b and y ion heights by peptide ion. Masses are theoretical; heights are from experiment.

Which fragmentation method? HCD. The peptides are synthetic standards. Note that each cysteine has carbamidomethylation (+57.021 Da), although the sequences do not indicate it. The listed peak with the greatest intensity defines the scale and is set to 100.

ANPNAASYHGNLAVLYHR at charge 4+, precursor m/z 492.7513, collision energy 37
156.593=3 <y2++>
175.119=58 <y1>
186.087=53 <b2>
238.124=14 <y3++>
283.140=19 <b3>
294.666=10 <y4++>
312.178=36 <y2>
344.200=3 <y5++>
475.241=92 <y3>
588.325=100 <y4>
590.323=24 <y10++>
671.854=3 <y11++>
687.394=67 <y5>
715.370=8 <y12++>
750.889=4 <y13++>
758.431=45 <y6>
786.408=13 <y14++>
843.429=9 <y15++>
871.515=14 <y7>
985.558=18 <y8>
1042.579=54 <y9>
1179.638=16 <y10>

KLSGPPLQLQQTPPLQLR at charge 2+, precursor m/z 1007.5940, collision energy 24
175.119=21 <y1>
288.203=6 <y2>
329.218=6 <b3>
386.240=7 <b4>
416.262=14 <y3>
626.398=7 <y5>
693.429=14 <b7>
723.451=100 <y6>
814.978=53 <y14++>
821.488=14 <b8>
824.499=23 <y7>
843.489=13 <y15++>
887.005=33 <y16++>
934.572=16 <b9>
943.547=21 <y17++>
952.557=12 <y8>
1062.631=10 <b10>
1080.616=18 <y9>
1190.689=12 <b11>
1193.700=22 <y10>
1291.737=48 <b12>
1321.759=12 <y11>
1531.896=8 <y13>
1628.948=9 <y14>
1726.985=5 <b16>
1840.069=6 <b17>

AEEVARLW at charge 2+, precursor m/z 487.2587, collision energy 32
201.087=55 <b2>
205.097=11 <y1>
318.181=8 <y2>
322.698=2 <y5++>
330.130=16 <b3>
429.198=1 <b4>
474.282=19 <y3>
545.319=62 <y4>
644.388=72 <y5>
656.336=7 <b6>
769.420=3 <b7>
773.430=100 <y6>
902.473=6 <y7>

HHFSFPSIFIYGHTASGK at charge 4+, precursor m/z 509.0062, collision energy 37
147.113=15 <y1>
204.134=15 <y2>
255.116=18 <b4++>
275.125=94 <b2>
291.166=19 <y3>
300.659=11 <y6++>
329.169=5 <y7++>
362.203=18 <y4>
377.177=4 <b6++>
410.701=27 <y8++>
422.194=23 <b3>
463.251=36 <y5>
467.243=12 <y9++>
509.226=31 <b4>
540.777=13 <y10++>
600.310=17 <y6>
640.835=5 <y12++>
656.294=42 <b5>
657.331=61 <y7>
820.395=100 <y8>
840.379=6 <b7>
933.479=28 <y9>
953.463=3 <b8>
1080.547=18 <y10>
1193.631=4 <y11>
1280.663=3 <y12>

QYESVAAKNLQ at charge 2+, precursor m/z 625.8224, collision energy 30
147.076=83 <y1>
260.160=22 <y2>
292.129=33 <b2>
374.203=10 <y3>
421.172=22 <b3>
502.298=39 <y4>
508.204=5 <b4>
552.788=4 <b10++>
573.336=50 <y5>
607.272=2 <b5>
644.373=100 <y6>
678.309=3 <b6>
743.441=18 <y7>
749.346=3 <b7>
830.473=33 <y8>
959.516=29 <y9>
991.484=2 <b9>
1104.568=4 <b10>
1122.579=5 <y10>

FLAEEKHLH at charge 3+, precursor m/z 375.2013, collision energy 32
156.077=100 <y1>
203.614=4 <y3++>
261.160=8 <b2>
267.661=2 <y4++>
269.161=33 <y2>
332.182=5 <y5++>
396.704=5 <y6++>
406.220=30 <y3>
432.222=29 <y7++>
488.764=4 <y8++>
534.315=17 <y4>
663.357=22 <y5>
792.400=16 <y6>
863.437=8 <y7>

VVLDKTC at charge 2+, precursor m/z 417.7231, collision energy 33
179.048=12 <y1>
199.144=46 <b2>
280.096=47 <y2>
408.191=48 <y3>
523.218=54 <y4>
636.302=100 <y5>
735.371=17 <y6>

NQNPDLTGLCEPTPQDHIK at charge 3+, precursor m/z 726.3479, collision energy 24
147.113=6 <y1>
243.109=54 <b2>
260.197=2 <y2>
357.152=17 <b3>
369.201=5 <y6++>
397.256=4 <y3>
468.251=17 <y8++>
532.772=2 <y9++>
569.231=2 <b5>
612.788=4 <y10++>
669.330=3 <y11++>
682.315=6 <b6>
697.840=8 <y12++>
737.394=14 <y6>
748.364=11 <y13++>
783.363=3 <b7>
804.906=6 <y14++>
838.442=2 <y7>
840.385=5 <b8>
862.420=4 <y15++>
910.946=100 <y16++>
935.495=36 <y8>
953.469=5 <b9>
967.967=63 <y17++>
1031.997=3 <y18++>
1064.537=4 <y9>
1224.568=7 <y10>
1242.542=3 <b11>
1394.673=3 <y12>
1495.721=2 <y13>

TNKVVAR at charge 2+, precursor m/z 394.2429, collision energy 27
175.119=13 <y1>
216.098=24 <b2>
246.156=10 <y2>
286.698=22 <y5++>
343.719=26 <y6++>
345.224=61 <y3>
443.261=12 <b4>
444.293=100 <y4>
572.388=74 <y5>
686.431=5 <y6>